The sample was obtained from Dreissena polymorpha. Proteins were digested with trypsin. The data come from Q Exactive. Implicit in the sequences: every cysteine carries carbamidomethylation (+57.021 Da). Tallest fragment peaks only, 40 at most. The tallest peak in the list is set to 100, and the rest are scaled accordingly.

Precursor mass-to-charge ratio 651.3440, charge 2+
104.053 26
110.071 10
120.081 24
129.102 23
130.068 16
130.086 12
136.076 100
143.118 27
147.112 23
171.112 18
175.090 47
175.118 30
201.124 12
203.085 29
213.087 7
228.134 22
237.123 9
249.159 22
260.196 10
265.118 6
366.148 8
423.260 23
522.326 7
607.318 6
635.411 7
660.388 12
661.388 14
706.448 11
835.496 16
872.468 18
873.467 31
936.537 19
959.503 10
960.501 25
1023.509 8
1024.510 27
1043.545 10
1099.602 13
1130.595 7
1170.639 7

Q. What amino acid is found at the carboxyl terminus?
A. K, that is, lysine.

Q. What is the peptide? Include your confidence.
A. MAYTEALVYLK
Confidence in the match: secure, 99%

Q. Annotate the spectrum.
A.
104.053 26 immonium M
110.071 10 ?
120.081 24 ?
129.102 23 y1-H2O
130.068 16 ?
130.086 12 y1-NH3
136.076 100 immonium Y
143.118 27 ?
147.112 23 y1
171.112 18 ?
175.090 47 a2
175.118 30 ?
201.124 12 ?
203.085 29 b2
213.087 7 ?
228.134 22 ?
237.123 9 internal YT-CO
249.159 22 ?
260.196 10 y2
265.118 6 internal YT
366.148 8 b3
423.260 23 y3
522.326 7 y4
607.318 6 ?
635.411 7 y5
660.388 12 ?
661.388 14 ?
706.448 11 y6
835.496 16 y7
872.468 18 ?
873.467 31 ?
936.537 19 y8
959.503 10 ?
960.501 25 ?
1023.509 8 ?
1024.510 27 ?
1043.545 10 ?
1099.602 13 y9
1130.595 7 ?
1170.639 7 y10